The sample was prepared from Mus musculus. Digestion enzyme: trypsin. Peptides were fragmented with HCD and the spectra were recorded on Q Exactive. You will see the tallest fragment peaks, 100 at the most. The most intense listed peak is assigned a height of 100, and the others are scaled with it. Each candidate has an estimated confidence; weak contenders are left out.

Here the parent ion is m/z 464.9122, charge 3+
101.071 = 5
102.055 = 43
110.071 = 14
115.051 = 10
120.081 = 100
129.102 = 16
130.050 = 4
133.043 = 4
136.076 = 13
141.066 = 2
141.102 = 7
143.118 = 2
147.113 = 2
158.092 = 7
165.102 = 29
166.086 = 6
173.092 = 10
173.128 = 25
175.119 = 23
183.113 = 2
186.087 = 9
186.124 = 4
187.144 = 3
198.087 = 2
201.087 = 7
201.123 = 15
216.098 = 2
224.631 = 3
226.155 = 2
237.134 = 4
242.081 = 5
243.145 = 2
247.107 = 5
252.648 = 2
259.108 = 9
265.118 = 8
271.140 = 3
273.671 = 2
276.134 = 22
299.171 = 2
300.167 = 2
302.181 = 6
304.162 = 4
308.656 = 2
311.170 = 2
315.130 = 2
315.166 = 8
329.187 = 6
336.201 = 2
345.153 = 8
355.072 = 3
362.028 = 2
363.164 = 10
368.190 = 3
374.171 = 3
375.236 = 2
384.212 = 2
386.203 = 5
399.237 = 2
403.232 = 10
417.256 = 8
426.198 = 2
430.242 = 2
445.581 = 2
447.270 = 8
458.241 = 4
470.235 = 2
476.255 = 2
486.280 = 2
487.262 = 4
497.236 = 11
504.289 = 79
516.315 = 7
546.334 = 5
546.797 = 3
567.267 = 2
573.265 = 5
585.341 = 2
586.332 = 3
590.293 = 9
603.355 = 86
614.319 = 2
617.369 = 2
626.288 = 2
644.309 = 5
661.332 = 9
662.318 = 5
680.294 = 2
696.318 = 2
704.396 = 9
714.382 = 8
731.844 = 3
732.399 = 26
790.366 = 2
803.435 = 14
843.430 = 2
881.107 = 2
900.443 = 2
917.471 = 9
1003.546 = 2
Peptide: FQSLNAEVSK(+114.04)R (confidence 99%)
Mods: a diglycine remnant of ubiquitin on K10; Calculated monoisotopic mass: 1391.7157 Da; Precursor mass error: -0.7 ppm; Protein's organism: Mus musculus
Explained peaks: 101.07 Imm-Q, 102.06 Imm-E, 120.08 Imm-F, 158.09 y1-NH3, 173.09 int. AE-CO, 173.13 int. SL-CO, 175.12 y1, 183.11 int. SL-H2O, 186.09 int. NA, 198.09 int. QS-H2O, 201.09 int. AE, 201.12 int. SL, 216.10 int. QS, 252.65 y3++, 259.11 b2-NH3, 276.13 b2, 299.17 int. LNA, 302.18 y4++, 315.13 int. NAE, 315.17 int. SLN, 345.15 b3-H2O, 363.16 b3, 386.20 int. SLNA, 417.26 y2, 458.24 b4-H2O, 476.26 b4, 486.28 y3-H2O, 487.26 y3-NH3, 504.29 y3, 573.27 b5-NH3, 585.34 y4-H2O, 586.33 y4-NH3, 590.29 b5, 603.36 y4, 614.32 y10-H2O++, 644.31 b6-NH3, 661.33 b6, 714.38 y5-H2O, 732.40 y5, 790.37 b7, 803.44 y6, 900.44 y7-NH3, 917.47 y7